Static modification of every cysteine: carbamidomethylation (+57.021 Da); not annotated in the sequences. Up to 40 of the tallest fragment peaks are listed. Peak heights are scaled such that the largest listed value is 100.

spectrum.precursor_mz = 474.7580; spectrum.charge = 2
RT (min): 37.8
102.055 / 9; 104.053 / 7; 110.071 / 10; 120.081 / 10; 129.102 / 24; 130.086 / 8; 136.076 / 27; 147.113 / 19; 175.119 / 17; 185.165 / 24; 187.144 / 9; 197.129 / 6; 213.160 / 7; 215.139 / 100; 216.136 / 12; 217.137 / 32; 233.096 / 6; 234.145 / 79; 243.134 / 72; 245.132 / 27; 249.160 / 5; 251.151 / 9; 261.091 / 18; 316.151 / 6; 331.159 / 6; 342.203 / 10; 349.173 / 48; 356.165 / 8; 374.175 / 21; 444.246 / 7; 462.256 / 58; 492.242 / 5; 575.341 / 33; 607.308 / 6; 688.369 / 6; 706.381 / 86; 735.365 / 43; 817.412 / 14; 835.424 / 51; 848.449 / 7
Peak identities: y1 +K (147.113); y2 +S (234.145); y3 +D (349.173); y4 +L (462.256); y5 +I (575.341); y6 +M (706.381); y7 +E (835.424); b2 +IE (243.134); b3 +M (374.175); y1-18 (129.102); y1-17 (130.086); y2-18 (216.136); y3-18 (331.159); y4-18 (444.246); y6-18 (688.369); y7-18 (817.412); b3-18 (356.165); a2 (215.139); int MI-28 (217.137); int EM-28 (233.096); int MI (245.132); int EM (261.091); int LDS (316.151); int ILD (342.203); imm(E) (102.055); imm(M) (104.053)
Ranking:
  IEMILDSK 99%
Mods: none; Precursor mass error: +1.8 ppm; Measured neutral mass: 947.501 Da; Residues whose order the peaks leave open: none

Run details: The sample: organism: Meandrina meandrites; material: coral nubbin (tissue with skeleton). For digestion, trypsin was used. Tandem mass spectra were obtained on Orbitrap Fusion Lumos.